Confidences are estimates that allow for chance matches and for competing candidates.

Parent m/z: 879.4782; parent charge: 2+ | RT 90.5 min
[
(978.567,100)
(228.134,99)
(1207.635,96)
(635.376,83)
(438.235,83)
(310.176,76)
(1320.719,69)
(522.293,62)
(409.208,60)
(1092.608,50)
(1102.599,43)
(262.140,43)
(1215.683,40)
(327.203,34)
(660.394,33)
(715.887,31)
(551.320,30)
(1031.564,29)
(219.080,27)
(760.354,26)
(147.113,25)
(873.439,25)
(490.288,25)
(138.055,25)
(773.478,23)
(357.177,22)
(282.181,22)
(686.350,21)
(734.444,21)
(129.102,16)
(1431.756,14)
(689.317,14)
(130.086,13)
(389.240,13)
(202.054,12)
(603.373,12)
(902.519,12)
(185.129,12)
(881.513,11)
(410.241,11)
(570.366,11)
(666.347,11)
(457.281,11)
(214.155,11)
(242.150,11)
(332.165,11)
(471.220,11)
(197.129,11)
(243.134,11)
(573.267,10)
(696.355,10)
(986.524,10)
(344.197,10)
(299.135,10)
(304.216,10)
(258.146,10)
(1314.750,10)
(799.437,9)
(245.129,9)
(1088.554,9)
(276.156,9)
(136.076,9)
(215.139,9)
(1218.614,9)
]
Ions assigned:
y1-H2O 129.102
y1-NH3 130.086
y1 147.113
int. QL-CO 214.155
int. VQ 228.134
int. QL 242.150
int. PF 245.129
y2 262.140
a3 282.181
b3 310.176
int. VVQ 327.203
int. PFV 344.197
int. QLD 357.177
y3 409.208
a4 410.241
b4 438.235
int. PFVL 457.281
int. QLDN 471.220
y4 522.293
b5 551.320
int. PFVLL 570.366
y5 635.376
b6 666.347
y12-H2O++ 715.887
y6 734.444
y7 881.513
y8 978.567
y9 1092.608
y10 1207.635
y11 1320.719
y12-NH3 1431.756
Plausible peptides:
#1 [Gln->pyro-Glu]-QVVQLDNPFVLLFDK (prob. 99%)
PTMs: cyclisation to pyroglutamate on the N-terminus | Elemental formula: C84H128N18O23 | Monoisotopic mass: 1756.9400 Da | Intensity explained: 68% | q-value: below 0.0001 | Organism: Cupriavidus necator | Measured neutral mass: 1756.942 Da

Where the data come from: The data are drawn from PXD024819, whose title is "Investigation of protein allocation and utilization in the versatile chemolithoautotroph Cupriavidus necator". Species of origin: Cupriavidus necator H16. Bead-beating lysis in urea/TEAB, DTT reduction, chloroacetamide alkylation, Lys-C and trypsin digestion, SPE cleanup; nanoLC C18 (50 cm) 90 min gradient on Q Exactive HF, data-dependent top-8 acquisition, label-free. Experimental condition: strain: H16 (DSM 428); genome: GCA_000009285.2; material: whole cells; setting: chemostat steady state; medium: minimal medium, ammonium limitation (fructose carbon source); dilution rate: 0.25 per hour. Proteins were digested with trypsin. The measurements used Q Exactive HF as the mass spectrometer and HCD for fragmentation.